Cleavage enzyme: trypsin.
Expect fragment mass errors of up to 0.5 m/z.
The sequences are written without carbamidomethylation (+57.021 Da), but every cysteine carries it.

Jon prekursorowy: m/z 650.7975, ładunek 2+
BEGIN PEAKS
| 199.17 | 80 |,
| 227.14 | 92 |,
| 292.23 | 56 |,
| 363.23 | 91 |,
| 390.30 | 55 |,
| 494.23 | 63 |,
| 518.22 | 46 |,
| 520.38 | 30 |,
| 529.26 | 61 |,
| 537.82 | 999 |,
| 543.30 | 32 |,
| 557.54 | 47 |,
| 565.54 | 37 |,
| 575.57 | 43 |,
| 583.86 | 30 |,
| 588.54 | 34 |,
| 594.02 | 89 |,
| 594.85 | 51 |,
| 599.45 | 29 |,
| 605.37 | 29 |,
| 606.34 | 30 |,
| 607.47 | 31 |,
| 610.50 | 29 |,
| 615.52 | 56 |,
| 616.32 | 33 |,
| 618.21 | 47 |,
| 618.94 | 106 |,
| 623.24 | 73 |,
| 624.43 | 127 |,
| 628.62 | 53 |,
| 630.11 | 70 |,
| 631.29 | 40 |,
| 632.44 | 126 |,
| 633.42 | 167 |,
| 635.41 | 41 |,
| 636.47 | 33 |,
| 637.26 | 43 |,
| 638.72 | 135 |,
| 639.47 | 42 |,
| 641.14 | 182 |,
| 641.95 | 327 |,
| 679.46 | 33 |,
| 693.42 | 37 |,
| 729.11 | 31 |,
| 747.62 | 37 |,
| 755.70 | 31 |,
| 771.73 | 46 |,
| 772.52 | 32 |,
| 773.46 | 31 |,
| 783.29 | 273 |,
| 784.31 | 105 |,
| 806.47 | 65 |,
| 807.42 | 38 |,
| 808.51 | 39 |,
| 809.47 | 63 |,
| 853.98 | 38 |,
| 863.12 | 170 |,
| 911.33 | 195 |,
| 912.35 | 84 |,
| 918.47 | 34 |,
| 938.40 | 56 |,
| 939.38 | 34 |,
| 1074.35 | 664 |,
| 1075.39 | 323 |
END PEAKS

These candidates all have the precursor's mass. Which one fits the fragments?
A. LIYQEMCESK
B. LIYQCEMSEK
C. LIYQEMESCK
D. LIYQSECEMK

(B)

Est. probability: 99%
Identified fragments: a2 = 199.17; b2 = 227.14; y3 = 363.23; b3 = 390.30; y4 = 494.23; b4 = 518.22; y8^2 = 537.82; y5 = 623.24; precursor-18^2 = 641.95; y6 = 783.29; y6 iso1 = 784.31; y7 = 911.33; y7 iso1 = 912.35; b7 = 938.40; b7 iso1 = 939.38; y8 = 1074.35; y8 iso1 = 1075.39